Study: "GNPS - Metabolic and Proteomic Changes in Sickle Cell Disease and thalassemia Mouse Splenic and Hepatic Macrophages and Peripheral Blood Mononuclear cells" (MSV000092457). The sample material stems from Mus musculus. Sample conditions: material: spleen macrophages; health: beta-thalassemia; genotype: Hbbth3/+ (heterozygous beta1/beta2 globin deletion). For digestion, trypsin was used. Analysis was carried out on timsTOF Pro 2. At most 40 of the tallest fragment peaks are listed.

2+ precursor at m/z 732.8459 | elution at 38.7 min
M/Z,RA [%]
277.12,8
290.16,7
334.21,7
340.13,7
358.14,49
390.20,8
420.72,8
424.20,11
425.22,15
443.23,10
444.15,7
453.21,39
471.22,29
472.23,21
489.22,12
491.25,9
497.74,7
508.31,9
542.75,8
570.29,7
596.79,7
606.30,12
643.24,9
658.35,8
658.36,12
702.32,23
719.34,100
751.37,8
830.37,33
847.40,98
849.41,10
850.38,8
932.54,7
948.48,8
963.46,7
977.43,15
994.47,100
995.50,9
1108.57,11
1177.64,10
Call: C(+39.99)ITLFQNNTTNR (prob. 0.70)
Explained peaks: 390.20 is y3+; 491.25 is y4+; 719.34 is y6+; 847.40 is y7+; 424.20 is y7++; 994.47 is y8+; 497.74 is y8++; 358.14 is b3+; 471.22 is b4+; 702.32 is y6-NH3+; 830.37 is y7-NH3+; 977.43 is y8-NH3+; 489.22 is y8-NH3++; 340.13 is b3-H2O+; 453.21 is b4-H2O+; 443.23 is a4+